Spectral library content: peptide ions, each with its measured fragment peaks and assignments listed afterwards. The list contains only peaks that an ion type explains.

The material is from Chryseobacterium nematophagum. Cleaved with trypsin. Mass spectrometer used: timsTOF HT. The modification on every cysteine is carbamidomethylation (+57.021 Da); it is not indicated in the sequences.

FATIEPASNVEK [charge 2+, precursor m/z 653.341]
276.155 2 y2+
302.149 5 b3-H2O+
320.164 4 b3+
370.170 2 internal-PASN
415.233 3 b4-H2O+
489.267 3 y4+
544.280 6 y10++
562.283 2 b5+
570.803 2 y11-H2O++
576.297 5 y5+
598.281 5 internal-PASNVE
644.341 4 p-H2O++
647.340 2 y6+
726.367 6 y7-H2O+
744.390 100 y7+
855.417 10 y8-H2O+
873.429 28 y8+
986.517 11 y9+
1087.571 13 y10+
1305.668 19 p+
Estimated probability: 99%

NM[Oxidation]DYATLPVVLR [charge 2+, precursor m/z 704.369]
377.116 32 b3+
583.392 67 y5+
594.186 16 b5-NH3+
696.481 19 y6+
797.530 31 y7+
868.561 100 y8+
1146.657 13 y10+
Estimated probability: 99%

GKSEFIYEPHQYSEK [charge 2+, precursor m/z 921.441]
526.253 1 y4+
549.268 2 b5+
662.353 4 b6+
825.415 2 b7+
888.420 7 y7+
912.438 2 p-H2O++
954.457 4 b8+
1017.468 3 y8+
1180.526 4 y9+
1293.616 2 y10+
1440.685 1 y11+
1656.751 2 y13+
1841.875 100 p+
Estimated probability: 99%